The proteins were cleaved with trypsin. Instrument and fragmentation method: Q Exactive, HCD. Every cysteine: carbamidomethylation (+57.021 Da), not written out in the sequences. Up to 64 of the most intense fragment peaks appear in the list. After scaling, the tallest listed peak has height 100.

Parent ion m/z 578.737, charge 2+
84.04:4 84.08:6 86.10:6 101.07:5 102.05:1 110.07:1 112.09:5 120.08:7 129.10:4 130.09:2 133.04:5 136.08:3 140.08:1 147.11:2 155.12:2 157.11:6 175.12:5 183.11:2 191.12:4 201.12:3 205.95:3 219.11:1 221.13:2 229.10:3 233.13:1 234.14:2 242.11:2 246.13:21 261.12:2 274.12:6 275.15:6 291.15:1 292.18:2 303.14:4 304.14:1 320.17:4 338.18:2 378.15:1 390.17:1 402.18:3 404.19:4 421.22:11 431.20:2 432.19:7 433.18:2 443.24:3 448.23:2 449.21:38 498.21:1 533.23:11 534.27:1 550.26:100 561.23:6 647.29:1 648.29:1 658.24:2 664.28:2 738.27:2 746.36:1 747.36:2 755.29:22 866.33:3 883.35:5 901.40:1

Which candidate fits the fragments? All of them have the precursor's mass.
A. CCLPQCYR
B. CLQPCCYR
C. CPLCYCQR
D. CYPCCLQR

CLQPCCYR, choice B. Number of matched b and y ions: 3 for A, 9 for B, 1 for C and 1 for D.

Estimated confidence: very strong
Peak labels:
imm Q-NH3: 84.04
imm L/I: 86.10
imm Q: 101.07
imm R-NH3: 112.09
a1: 133.04
imm Y: 136.08
y1-H2O: 157.11
y1: 175.12
a2: 246.13
b2: 274.12
y2-H2O: 320.17
y2: 338.18
y5++: 378.15
b3: 402.18
y3: 498.21
y4: 658.24
y5-NH3: 738.27
y5: 755.29
y6-NH3: 866.33
y6: 883.35